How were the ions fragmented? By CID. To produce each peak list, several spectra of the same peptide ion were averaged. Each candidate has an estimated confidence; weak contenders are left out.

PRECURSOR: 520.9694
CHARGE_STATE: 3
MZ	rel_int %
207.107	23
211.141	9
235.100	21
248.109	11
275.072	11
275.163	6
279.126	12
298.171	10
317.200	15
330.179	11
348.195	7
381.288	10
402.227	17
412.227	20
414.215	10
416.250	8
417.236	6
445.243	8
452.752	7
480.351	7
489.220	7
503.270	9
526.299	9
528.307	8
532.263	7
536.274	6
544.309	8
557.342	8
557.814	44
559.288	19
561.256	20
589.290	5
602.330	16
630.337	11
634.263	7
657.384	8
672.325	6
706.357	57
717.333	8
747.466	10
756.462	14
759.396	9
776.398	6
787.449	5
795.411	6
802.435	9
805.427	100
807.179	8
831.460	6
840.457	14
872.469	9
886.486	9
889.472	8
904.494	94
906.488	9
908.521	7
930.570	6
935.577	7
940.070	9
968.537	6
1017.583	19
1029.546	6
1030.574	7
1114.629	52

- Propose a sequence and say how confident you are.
  LSFVPIVVFFHGAK
Posterior probability: 99%
Alternatives: n/a

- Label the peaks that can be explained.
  {"int PI": 211.141, "y3": 275.163, "b3-H2O": 330.179, "b3": 348.195, "y4": 412.227, "y8++": 452.752, "int FFHG": 489.220, "b5-H2O": 526.299, "b5": 544.309, "y10++": 557.814, "y5": 559.288, "b6": 657.384, "y6": 706.357, "b7": 756.462, "y7": 805.427, "y8": 904.494, "y9": 1017.583, "y10": 1114.629}

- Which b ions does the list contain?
  b3, b5, b6 and b7.

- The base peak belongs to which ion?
  m/z 805.427: y7, the last 7 residues (VFFHGAK), charge 1+.

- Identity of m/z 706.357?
  The signal at m/z 706.357 is annotated y6: the last 6 residues (FFHGAK), charge 1+.

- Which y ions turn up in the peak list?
  y3, y4, y5, y6, y7, y8, y9 and y10.